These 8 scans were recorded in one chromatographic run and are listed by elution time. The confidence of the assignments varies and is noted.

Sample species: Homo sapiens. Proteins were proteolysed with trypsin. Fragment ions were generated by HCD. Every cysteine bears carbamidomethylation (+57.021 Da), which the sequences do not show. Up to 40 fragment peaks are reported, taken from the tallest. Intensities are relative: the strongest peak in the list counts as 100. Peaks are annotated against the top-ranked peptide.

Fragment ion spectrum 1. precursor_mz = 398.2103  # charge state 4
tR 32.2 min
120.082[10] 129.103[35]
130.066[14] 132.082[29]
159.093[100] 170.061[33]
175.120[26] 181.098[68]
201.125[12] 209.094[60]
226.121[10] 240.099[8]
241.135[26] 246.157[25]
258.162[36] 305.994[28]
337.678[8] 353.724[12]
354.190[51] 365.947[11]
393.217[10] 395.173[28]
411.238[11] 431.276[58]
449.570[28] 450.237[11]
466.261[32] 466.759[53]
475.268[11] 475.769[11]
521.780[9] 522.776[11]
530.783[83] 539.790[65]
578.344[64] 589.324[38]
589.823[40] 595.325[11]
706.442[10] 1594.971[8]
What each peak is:
159.093: Imm-W
530.783: y9-H2O^2
539.790: y9^2
209.094: b2-H2O
466.759: y8-NH3^2
589.823: y10^2 13C
589.324: y10^2
129.103: y1-H2O
395.173: b3-H2O
475.769: y8^2 13C
475.268: y8^2
120.082: Imm-F
393.217: y10^3
Ranked matches:
  EPWVEQDKFGKVK - fairly high
Formula: C74H112N18O21
Intensity explained: 45%
Cleavages seen: 3 of 12

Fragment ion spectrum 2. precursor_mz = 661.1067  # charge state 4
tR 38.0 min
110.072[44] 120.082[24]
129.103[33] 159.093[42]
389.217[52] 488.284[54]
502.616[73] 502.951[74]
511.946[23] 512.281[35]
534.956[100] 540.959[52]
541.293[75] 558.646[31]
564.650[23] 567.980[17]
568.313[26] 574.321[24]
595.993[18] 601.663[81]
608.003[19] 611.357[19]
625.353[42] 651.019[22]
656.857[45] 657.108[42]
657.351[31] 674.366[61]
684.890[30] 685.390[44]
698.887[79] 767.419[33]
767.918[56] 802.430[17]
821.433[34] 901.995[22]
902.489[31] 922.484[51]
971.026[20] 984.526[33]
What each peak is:
698.887: b12^2
541.293: b14^3 13C
674.366: y6
767.918: b13^2 13C
488.284: y5
540.959: b14^3
389.217: y4
922.484: y8
656.857: precursor-NH3^4
110.072: Imm-H
625.353: b11^2
159.093: Imm-W
657.108: precursor-NH3^4 13C
512.281: b13^3 13C
821.433: y7
767.419: b13^2
984.526: b17^2
129.103: y1-H2O
902.489: b16-H2O^2 13C
120.082: Imm-F
511.946: b13^3
901.995: b16-H2O^2
Ranked matches:
  GAKPERGRFLHFHSVTFWVGNAK - fairly high
Formula: C123H181N37O29
Intensity explained: 59%
Cleavages seen: 9 of 22

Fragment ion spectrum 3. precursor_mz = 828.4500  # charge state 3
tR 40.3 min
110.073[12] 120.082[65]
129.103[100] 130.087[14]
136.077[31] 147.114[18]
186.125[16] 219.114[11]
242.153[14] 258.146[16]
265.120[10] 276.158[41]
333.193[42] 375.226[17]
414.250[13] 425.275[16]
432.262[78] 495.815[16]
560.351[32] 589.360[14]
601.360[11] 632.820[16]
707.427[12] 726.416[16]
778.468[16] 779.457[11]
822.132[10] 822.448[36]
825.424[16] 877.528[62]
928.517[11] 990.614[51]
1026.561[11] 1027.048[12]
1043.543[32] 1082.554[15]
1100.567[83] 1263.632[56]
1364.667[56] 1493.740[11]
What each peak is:
129.103: y1-H2O
1100.567: y10
432.262: b4
120.082: Imm-F
877.528: b8
1364.667: y12
1263.632: y11
990.614: b9
333.193: b3
276.158: y2
822.448: precursor-H2O^3
560.351: b5
1043.543: y9
136.077: Imm-Y
147.114: y1
375.226: y3
186.125: internal GK
258.146: y2-H2O
778.468: b7
726.416: y6
495.815: b9^2
1082.554: y10-H2O
589.360: y5
130.087: y1-NH3
414.250: b4-H2O
110.073: Imm-H
707.427: b6
1493.740: y13
219.114: internal FA
928.517: y8
265.120: internal TY
Ranked matches:
  FGKVKFAVLQ(deam)TYGDTTHTLVEK - medium
  FGKVKFAVLQTYGDTTHTLVEK picked at isotope +1 - very low
Deamidation and a 13C precursor both add about 1 Da.

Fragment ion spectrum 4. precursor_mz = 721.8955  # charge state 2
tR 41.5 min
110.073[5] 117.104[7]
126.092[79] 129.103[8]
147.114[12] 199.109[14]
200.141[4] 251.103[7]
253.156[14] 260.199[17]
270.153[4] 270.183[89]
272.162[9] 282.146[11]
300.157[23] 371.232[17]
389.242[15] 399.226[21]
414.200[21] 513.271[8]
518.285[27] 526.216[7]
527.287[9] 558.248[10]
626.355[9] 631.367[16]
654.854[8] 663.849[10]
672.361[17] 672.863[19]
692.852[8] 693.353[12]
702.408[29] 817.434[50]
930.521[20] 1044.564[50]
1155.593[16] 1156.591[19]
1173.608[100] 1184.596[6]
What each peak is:
1173.608: y10
270.183: b2
1044.564: y9
817.434: y7
702.408: y6
518.285: y4
300.157: internal IDA
399.226: b3
414.200: internal NIDA
930.521: y8
1156.591: y10-NH3
260.199: y2
371.232: a3
631.367: y5
1155.593: y10-H2O
389.242: y3
253.156: b2-NH3
147.114: y1
626.355: b5
513.271: b4
129.103: y1-H2O
Ranked matches:
  (ac)-VKENIDALEELK - medium
  VK(ac)ENIDALEELK - very low
Too few site-determining ions to place the modification firmly.

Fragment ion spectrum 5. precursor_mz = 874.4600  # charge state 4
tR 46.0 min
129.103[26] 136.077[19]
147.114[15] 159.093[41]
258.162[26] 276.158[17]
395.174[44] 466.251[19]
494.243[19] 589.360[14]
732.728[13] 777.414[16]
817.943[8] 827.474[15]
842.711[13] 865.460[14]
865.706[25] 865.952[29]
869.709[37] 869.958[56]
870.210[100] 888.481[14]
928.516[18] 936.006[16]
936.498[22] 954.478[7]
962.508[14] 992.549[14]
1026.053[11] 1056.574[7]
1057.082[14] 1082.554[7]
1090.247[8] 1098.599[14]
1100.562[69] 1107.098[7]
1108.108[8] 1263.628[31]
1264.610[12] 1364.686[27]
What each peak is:
870.210: precursor-NH3^4 13C
1100.562: y10
869.958: precursor-NH3^4
395.174: b3-H2O
159.093: Imm-W
869.709: precursor-H2O^4
1263.628: y11
1364.686: y12
129.103: y1-H2O
936.498: b16-NH3^2
136.077: Imm-Y
494.243: b4-H2O
928.516: y8
276.158: y2
936.006: b16-H2O^2
777.414: b13-H2O^2
827.474: y7
147.114: y1
888.481: y16^2
992.549: b17-H2O^2
1057.082: b18-NH3^2
589.360: y5
1026.053: y18^2
1056.574: b18-H2O^2
1082.554: y10-H2O
1107.098: b19-H2O^2
Ranked matches:
  EPWVEQDKFGKVKFAVLQTYGDTTHTLVEK picked at isotope +1 - fairly high
Formula: C161H245N39O48
Intensity explained: 76%
Cleavages seen: 10 of 29

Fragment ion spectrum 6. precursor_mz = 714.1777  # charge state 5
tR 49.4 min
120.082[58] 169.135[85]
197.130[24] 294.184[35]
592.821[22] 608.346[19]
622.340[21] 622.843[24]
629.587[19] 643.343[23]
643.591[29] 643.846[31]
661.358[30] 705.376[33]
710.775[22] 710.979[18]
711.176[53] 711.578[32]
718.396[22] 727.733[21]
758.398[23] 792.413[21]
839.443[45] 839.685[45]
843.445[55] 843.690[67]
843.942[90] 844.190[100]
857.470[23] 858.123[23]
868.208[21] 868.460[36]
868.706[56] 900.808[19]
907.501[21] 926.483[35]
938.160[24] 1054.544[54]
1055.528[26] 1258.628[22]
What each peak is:
169.135: a2
120.082: Imm-F
1054.544: y10
711.176: precursor-NH3^5 13C2
294.184: y2
926.483: y8
938.160: b25^3
197.130: b2
710.775: precursor-NH3^5
1258.628: y12
727.733: b18^3
907.501: b8
608.346: y5
710.979: precursor-NH3^5 13C
Ranked matches:
  PVQDRPTLFLEVIQRHNHQGFGAGNFNSLFK - fairly high
Formula: C162H244N48O44
Intensity explained: 34%
Cleavages seen: 9 of 30

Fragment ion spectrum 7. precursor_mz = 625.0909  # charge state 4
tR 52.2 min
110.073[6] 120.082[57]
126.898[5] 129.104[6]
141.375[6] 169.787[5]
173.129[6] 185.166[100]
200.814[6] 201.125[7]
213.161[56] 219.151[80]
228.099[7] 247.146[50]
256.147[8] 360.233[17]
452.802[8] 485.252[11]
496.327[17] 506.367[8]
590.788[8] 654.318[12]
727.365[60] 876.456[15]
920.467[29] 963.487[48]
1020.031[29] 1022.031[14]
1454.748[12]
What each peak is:
185.166: a2
219.151: internal VF-CO
120.082: Imm-F
213.161: b2
247.146: internal VF
963.487: y17^2
1020.031: y18^2
360.233: b3
496.327: y4
876.456: y15^2
485.252: y12^3
201.125: internal LS
173.129: internal LS-CO
110.073: Imm-H
129.104: y1-H2O
Ranked matches:
  IVFVLSSALNPWNKEMGDHLVK - fairly high
Formula: C115H181N29O31S
Intensity explained: 73%
Cleavages seen: 7 of 21

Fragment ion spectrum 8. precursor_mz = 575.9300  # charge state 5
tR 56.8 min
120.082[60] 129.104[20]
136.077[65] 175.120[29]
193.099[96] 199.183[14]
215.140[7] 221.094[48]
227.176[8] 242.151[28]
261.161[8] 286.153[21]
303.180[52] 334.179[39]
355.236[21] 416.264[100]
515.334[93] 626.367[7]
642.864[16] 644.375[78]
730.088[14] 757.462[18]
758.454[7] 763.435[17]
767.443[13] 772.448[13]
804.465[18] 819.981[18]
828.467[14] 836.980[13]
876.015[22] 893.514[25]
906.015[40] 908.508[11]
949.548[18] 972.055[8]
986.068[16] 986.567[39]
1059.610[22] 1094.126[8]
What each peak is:
416.264: y3
193.099: a2
515.334: y4
644.375: y5
136.077: Imm-Y
120.082: Imm-F
303.180: y2
221.094: b2
906.015: y15^2
334.179: b3
175.120: y1
242.151: internal IQ
286.153: y2-NH3
757.462: y6
199.183: internal LL-CO
767.443: y19^3
1094.126: y18^2
261.161: internal IF
227.176: internal LL
215.140: internal TL
626.367: y5-H2O
Ranked matches:
  GYLLQ(deam)IFTKPVQDRPTLFLEVIQR - low
  GYLLQIFTKPVQDRPTLFLEVIQR picked at isotope +1 - low
Deamidation and a 13C precursor both add about 1 Da.